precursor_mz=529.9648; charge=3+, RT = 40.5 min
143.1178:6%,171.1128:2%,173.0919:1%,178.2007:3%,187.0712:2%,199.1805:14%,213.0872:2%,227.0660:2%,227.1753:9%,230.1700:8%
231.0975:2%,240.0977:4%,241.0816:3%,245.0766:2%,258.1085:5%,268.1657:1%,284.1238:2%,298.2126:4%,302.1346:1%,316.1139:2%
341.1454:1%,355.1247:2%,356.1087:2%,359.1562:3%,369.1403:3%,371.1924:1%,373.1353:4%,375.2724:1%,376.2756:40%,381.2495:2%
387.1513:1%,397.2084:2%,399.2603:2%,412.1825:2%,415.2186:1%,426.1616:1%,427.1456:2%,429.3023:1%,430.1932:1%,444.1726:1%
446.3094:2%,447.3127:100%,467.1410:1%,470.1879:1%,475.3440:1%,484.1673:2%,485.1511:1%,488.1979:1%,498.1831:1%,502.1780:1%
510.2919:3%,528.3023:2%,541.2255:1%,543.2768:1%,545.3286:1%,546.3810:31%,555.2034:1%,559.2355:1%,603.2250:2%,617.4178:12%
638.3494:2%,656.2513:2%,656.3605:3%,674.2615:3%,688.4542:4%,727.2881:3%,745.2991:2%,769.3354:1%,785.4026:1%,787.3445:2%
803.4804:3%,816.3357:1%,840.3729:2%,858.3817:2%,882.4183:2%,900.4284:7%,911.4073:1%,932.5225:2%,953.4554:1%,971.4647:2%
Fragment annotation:
m/z 376.2756: y1
m/z 447.3127: y2
m/z 546.3810: y3
m/z 617.4178: y4
m/z 688.4542: y5
m/z 803.4804: y6
m/z 932.5225: y7
m/z 227.1753: b2
m/z 298.2126: b3
m/z 399.2603: b4
m/z 528.3023: b5
m/z 656.3605: b6
m/z 785.4026: b7
m/z 900.4284: b8
m/z 971.4647: b9
m/z 429.3023: y2-H2O
m/z 381.2495: b4-H2O
m/z 510.2919: b5-H2O
m/z 638.3494: b6-H2O
m/z 882.4183: b8-H2O
m/z 953.4554: b9-H2O
m/z 199.1805: a2
m/z 143.1178: int AV-CO
m/z 171.1128: int AV
m/z 173.0919: int AT
m/z 187.0712: int DA
m/z 213.0872: int TE-H2O
m/z 227.0660: int ED-H2O
m/z 231.0975: int TE
m/z 240.0977: int EQ-H2O
m/z 245.0766: int ED
m/z 258.1085: int EQ
m/z 284.1238: int ATE-H2O
m/z 302.1346: int ATE
m/z 316.1139: int EDA
m/z 341.1454: int TEQ-H2O
m/z 355.1247: int QED-H2O
m/z 359.1562: int TEQ
m/z 369.1403: int EQE-H2O
m/z 373.1353: int QED
m/z 387.1513: int EQE
m/z 415.2186: int LATE
m/z 430.1932: int ATEQ
m/z 444.1726: int QEDA
m/z 488.1979: int TEQE
m/z 502.1780: int EQED
m/z 230.1700: cleaved tag
Candidate: LLATEQEDAAVAK[+229.1629], 0.99
Modified residues: a TMT 6/10/11-plex tag on K13; Explained intensity: 85%; Bond coverage: 11 of 12; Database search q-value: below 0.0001; Organism: Mus musculus; Residues whose order the peaks leave open: none

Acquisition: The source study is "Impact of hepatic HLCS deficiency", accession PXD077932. The sample derives from Mus musculus. Sample details: run type: fraction series; material: liver; genotype: Hlcs floxed; time: 24 h fasted; tmt mix: eGFP-injected control and iCre-injected Hlcs liver knockout; fraction: 12. Digest: trypsin. Fragment spectra were generated by HCD and measured on Orbitrap Fusion Lumos.